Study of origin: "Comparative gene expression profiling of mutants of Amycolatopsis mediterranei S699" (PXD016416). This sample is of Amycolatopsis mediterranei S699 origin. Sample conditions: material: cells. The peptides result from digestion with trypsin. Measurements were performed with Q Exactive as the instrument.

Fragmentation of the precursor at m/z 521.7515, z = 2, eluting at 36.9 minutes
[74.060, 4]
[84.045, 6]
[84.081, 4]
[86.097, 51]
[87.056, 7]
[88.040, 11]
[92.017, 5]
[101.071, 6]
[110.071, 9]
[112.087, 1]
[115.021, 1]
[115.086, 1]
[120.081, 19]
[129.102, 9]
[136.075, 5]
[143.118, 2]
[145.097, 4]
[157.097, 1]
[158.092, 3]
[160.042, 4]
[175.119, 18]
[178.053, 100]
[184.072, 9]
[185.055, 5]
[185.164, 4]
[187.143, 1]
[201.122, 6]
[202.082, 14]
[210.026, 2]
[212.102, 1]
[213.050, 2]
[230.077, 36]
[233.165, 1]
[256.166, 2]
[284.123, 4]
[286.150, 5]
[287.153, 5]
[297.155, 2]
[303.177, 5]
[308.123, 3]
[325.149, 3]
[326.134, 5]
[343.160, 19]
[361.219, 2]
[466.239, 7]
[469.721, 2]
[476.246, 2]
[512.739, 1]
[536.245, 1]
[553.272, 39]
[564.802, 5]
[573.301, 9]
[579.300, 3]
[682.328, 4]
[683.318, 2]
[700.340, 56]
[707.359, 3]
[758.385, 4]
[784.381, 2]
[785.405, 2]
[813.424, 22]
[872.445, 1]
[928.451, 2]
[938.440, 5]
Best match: NDLFSYQR
How sure: very high, 99%
Modified residues: none
Chemical formula: C46H67N13O15
Error: +0.5 ppm
Share of listed intensity explained: 61%
Bond coverage: 7 of 7
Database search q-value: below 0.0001
Protein: Terpene synthase (RAM_06720, A0A9R0U6P5)
Protein's organism: Amycolatopsis mediterranei
Measured neutral mass: 1041.488 Da
Residues whose order the peaks leave open: none
Ions assigned: 84.045 = Q-NH3 immonium, 86.097 = L/I immonium, 87.056 = a1, 88.040 = D immonium, 101.071 = Q immonium, 112.087 = R-NH3 immonium, 120.081 = F immonium, 136.075 = Y immonium, 158.092 = y1-NH3, 175.119 = y1, 202.082 = a2, 213.050 = b2-NH3, 230.077 = b2, 286.150 = y2-NH3, 303.177 = y2, 325.149 = b3-H2O, 326.134 = b3-NH3, 343.160 = b3, 466.239 = y3, 536.245 = y4-NH3, 553.272 = y4, 682.328 = y5-H2O, 683.318 = y5-NH3, 700.340 = y5, 813.424 = y6, 928.451 = y7